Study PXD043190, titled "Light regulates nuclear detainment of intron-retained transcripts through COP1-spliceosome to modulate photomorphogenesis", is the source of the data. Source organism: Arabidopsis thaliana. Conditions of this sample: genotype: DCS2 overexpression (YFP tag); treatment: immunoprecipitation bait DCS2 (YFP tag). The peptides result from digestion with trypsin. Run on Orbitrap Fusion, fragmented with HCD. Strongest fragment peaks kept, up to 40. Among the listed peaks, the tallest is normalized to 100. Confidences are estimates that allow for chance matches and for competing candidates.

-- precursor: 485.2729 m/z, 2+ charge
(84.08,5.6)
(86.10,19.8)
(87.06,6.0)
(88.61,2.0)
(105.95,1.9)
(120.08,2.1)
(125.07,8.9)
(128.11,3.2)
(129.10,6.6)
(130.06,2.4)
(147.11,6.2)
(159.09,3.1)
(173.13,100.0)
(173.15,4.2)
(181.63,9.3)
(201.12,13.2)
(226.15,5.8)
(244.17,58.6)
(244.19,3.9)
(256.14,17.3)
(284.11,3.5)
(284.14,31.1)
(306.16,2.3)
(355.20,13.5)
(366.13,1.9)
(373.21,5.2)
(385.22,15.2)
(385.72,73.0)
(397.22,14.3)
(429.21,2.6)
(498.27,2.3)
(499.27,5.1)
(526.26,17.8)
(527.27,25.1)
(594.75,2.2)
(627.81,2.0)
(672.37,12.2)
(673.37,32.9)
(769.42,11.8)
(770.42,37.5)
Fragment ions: 173.13 a2; 244.17 y2; 284.14 internal PW; 86.10 immonium L/I; 526.26 internal PWIE; 256.14 internal PW-CO; 385.22 y6^2+; 397.22 internal LPW; 355.20 y3-H2O; 201.12 b2; 672.37 y5; 769.42 y6; 129.10 y1-H2O; 147.11 y1; 226.15 y2-H2O; 84.08 immonium K-NH3; 373.21 y3; 159.09 immonium W; 429.21 internal WIE
Top hit: SLPWIEPK
Chance of being right: 99%
Runners-up: none close
Elemental formula: C47H72N10O12
Calculated mass: 968.5331 Da
Mass error: -1.9 ppm
Matched intensity: 61%
Precursor neutral mass: 968.531 Da
Residues the ladder does not order: S1-L2, W4-I5